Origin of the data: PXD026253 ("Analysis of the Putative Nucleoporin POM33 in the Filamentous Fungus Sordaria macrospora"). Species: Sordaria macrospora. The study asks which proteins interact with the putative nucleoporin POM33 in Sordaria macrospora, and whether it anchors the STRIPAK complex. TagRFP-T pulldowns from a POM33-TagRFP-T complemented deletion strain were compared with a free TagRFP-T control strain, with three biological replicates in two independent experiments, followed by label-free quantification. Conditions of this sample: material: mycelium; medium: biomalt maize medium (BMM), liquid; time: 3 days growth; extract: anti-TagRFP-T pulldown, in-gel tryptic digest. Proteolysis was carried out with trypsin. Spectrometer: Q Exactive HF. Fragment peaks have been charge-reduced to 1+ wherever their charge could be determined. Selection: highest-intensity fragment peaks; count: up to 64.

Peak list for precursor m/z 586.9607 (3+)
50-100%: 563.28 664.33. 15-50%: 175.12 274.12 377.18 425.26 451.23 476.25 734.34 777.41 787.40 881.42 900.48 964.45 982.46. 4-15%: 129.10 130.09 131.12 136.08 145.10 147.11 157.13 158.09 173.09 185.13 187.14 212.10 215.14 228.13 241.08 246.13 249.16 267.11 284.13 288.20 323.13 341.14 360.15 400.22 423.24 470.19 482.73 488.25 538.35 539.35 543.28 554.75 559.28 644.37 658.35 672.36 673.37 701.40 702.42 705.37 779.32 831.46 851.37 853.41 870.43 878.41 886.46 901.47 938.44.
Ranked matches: {"IAEHPGEFTITSVSDR": "99%"}
Monoisotopic mass: 1757.8584 Da; Mass error: +1.0 ppm; From protein: Nucleoporin POM152 (SMACR_03501, A0A8S8ZKJ1); Residues: 1134-1149
Peak labels:
- 175.12: y1
- 377.18: y3
- 476.25: y4
- 563.28: y5
- 664.33: y6
- 777.41: y7
- 185.13: b2
- 451.23: b4
- 734.34: b7
- 881.42: b8
- 982.46: b9
- 158.09: y1-NH3
- 360.15: y3-NH3
- 964.45: b9-H2O
- 482.73: b9-H2O^2
- 157.13: a2
- 423.24: a4
- 187.14: internal TI-CO
- 215.14: internal TI
- 284.13: internal PGE